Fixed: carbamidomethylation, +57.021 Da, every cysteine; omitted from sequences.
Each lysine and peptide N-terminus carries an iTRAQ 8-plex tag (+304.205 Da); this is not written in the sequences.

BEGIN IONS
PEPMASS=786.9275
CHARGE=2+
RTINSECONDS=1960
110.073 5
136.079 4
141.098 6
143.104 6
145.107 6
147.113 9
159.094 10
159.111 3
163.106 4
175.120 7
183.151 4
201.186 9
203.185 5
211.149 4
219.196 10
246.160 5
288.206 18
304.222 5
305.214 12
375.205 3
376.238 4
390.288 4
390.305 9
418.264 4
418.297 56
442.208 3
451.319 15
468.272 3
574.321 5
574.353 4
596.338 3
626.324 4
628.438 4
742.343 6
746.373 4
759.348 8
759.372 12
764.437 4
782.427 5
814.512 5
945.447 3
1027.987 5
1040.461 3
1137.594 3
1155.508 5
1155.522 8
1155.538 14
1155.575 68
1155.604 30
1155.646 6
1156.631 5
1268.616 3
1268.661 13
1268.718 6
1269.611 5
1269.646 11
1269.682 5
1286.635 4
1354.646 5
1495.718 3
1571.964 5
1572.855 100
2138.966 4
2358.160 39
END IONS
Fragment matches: 1155.575 = y10 | 418.297 = b1 | 305.214 = intact tag | 759.372 = y7 | 159.094 = imm. W | 390.305 = a1 | 175.120 = y1 | 742.343 = y7-NH3 | 814.512 = b4 | 246.160 = y2 | 628.438 = b3 | 375.205 = y3 | 1137.594 = y10-H2O | 945.447 = y8
Candidates:
1) LPLWPSAEEAR | confident
Monoisotopic mass: 1571.8614 Da; Precursor error: -13.3 ppm; Bond coverage: 6 of 10; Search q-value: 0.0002; Measured neutral mass: 1571.840 Da; Stretches of unproven order: P2-L3, P5-E8

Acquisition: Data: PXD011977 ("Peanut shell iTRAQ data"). Species sampled: Arachis hypogaea. Sample details: run type: fraction series; material: shell; extract: high-pH reversed-phase peptide fraction; itraq channels: mixed treatment conditions. Digestion was done with trypsin. Which instrument? TripleTOF 5600.